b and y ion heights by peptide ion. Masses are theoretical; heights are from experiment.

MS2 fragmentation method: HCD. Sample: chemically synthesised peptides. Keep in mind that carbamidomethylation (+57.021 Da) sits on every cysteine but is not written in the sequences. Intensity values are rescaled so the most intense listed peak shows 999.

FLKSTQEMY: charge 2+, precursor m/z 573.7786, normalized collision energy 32
182.081  999 y1
261.160  150 b2
313.122  320 y2
353.200  60 b6^2
389.255  50 b3
417.721  90 b7^2
476.287  80 b4
577.334  40 b5
705.393  200 b6
834.436  749 b7
886.398  300 y7
965.476  120 b8
999.482  60 y8

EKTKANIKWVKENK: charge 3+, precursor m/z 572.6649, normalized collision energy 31
147.113  157 y1
258.145  100 b2
261.156  342 y2
359.193  57 b3
390.198  114 y3
402.224  243 y6^2
457.277  114 b8^2
466.272  100 y7^2
487.287  86 b4
518.293  342 y4
550.317  71 b9^2
558.325  43 b5
579.835  43 y9^2
599.851  43 b10^2
615.354  243 y10^2
617.362  342 y5
663.898  57 b11^2
672.367  57 b6
679.401  243 y11^2
728.420  114 b12^2
729.925  999 y12^2
785.452  414 b7
803.441  785 y6
913.547  71 b8
931.536  114 y7
1198.694  29 b10
1229.700  29 y10

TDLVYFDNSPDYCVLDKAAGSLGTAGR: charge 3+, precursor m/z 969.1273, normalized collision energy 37
175.119  150 y1
217.082  679 b2
232.140  60 y2
303.178  90 y3
330.166  999 b3
404.225  30 y4
429.234  120 b4
461.247  170 y5
494.780  40 y11^2
574.331  70 y6
592.298  30 b5
608.836  30 y13^2
658.370  20 y14^2
661.363  80 y7
718.384  310 y8
738.385  40 y15^2
789.421  450 y9
819.917  70 y16^2
860.458  470 y10
925.957  200 y18^2
988.553  529 y11
1026.494  30 y20^2
1084.008  40 y21^2
1103.580  340 y12
1157.542  20 y22^2
1216.664  350 y13
1239.074  30 y23^2
1315.733  170 y14
1475.763  150 y15
1638.827  60 y16
1753.854  20 y17
1850.906  100 y18

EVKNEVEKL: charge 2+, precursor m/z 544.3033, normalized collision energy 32
132.102  220 y1
229.118  160 b2
260.197  999 y2
357.213  100 b3
389.239  280 y3
430.248  579 y7^2
471.256  320 b4
478.756  709 b8^2
479.782  300 y8^2
488.308  220 y4
600.299  609 b5
617.350  160 y5
699.367  230 b6
731.393  619 y6
828.410  230 b7
859.488  739 y7
956.505  120 b8
958.557  70 y8

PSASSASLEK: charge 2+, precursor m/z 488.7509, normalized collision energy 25
147.113  150 y1
185.092  579 b2
256.129  160 b3
276.155  80 y2
343.161  90 b4
389.239  40 y3
430.193  20 b5
440.225  10 y9^2
476.271  70 y4
501.230  20 b6
547.309  80 y5
588.262  30 b7
634.341  170 y6
701.346  20 b8
721.373  370 y7
792.410  799 y8
830.389  50 b9
879.442  999 y9

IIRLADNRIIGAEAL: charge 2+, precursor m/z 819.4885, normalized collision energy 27
132.102  20 y1
203.139  20 y2
227.175  30 b2
332.182  20 y3
383.277  70 b3
460.240  10 y5
476.788  30 b8^2
496.361  20 b4
533.330  20 b9^2
567.398  20 b5
573.324  20 y6
589.872  40 b10^2
618.383  20 b11^2
653.901  30 b12^2
682.425  999 b6
706.404  30 y13^2
718.423  270 b13^2
753.941  100 b14^2
762.946  330 y14^2
796.468  20 b7
956.552  779 y9
1071.579  20 y10
1142.616  20 y11
1255.700  60 y12

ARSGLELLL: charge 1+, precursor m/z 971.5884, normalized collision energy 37
228.146  315 b2
245.186  158 y2
315.178  158 b3
372.199  131 b4
485.283  131 b5
614.326  999 b6
727.410  263 b7
840.494  263 b8

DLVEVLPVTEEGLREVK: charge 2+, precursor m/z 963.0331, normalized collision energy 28
147.113  20 y1
229.118  160 b2
246.181  20 y2
328.187  170 b3
457.229  340 b4
556.298  310 b5
628.846  130 y11^2
669.382  80 b6
685.388  100 y12^2
701.430  30 y6
734.922  50 y13^2
799.443  80 y14^2
830.473  20 y7
848.978  70 y15^2
905.520  40 y16^2
959.516  30 y8
1060.563  70 y9
1159.632  30 y10
1256.684  999 y11
1369.769  250 y12
1468.837  90 y13
1597.880  70 y14
1679.885  10 b15
1778.953  10 b16

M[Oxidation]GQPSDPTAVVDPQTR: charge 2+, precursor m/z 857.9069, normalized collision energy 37
175.119  30 y1
205.064  70 b2
276.167  10 y2
333.123  190 b3
501.278  999 y4
616.305  40 y5
715.373  50 y6
814.442  50 y7
885.479  30 y8
986.527  20 y9
1083.579  270 y10
1198.606  20 y11
1285.638  10 y12
1382.691  90 y13

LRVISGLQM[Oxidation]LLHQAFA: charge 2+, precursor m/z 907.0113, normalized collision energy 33
237.123  100 y2
270.192  80 b2
434.274  120 b8^2
436.219  90 y4
482.345  110 b4
507.792  270 b9^2
564.334  150 b10^2
573.278  340 y5
686.362  70 y6
689.405  480 b12^2
753.435  999 b13^2
788.953  729 b14^2
862.487  250 b15^2
867.541  170 b8
1014.576  100 b9
1127.661  150 b10
1240.745  579 b11
1377.803  140 b12